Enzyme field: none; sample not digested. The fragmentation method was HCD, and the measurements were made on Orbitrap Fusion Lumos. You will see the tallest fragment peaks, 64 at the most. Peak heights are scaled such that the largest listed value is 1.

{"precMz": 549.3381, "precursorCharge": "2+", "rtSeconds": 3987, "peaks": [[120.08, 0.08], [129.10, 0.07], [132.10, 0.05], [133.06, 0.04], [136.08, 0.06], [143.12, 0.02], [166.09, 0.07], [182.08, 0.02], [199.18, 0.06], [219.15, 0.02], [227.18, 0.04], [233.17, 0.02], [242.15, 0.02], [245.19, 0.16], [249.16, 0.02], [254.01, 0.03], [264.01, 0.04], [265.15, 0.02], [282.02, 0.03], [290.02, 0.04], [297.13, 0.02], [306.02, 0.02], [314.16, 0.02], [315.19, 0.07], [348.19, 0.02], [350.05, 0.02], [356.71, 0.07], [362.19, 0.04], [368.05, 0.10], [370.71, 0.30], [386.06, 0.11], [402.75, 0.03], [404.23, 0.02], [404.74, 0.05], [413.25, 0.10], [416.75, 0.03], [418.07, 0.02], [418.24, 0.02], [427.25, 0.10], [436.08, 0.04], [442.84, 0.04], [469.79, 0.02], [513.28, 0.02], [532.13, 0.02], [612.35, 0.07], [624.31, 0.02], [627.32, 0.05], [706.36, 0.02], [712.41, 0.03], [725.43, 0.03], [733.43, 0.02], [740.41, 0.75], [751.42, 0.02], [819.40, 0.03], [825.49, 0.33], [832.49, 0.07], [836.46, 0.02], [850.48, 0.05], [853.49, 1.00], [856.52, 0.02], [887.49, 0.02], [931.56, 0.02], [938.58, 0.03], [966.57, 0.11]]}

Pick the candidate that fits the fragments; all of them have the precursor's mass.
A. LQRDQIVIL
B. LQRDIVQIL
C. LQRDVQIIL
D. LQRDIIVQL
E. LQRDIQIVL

C. Compare the matched b and y ions: 8 for A, 9 for B, 11 for C, 5 for D and 5 for E.

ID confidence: high, 99%
Fragment ions:
132.10: y1
227.18: y2-18
242.15: b2
245.19: y2
362.19: b6-17^2+
370.71: b6^2+
418.24: b7-18^2+
427.25: b7^2+
513.28: b4
612.35: b5
712.41: a6
740.41: b6
825.49: a7
836.46: b7-17
853.49: b7
856.52: y7
938.58: a8
966.57: b8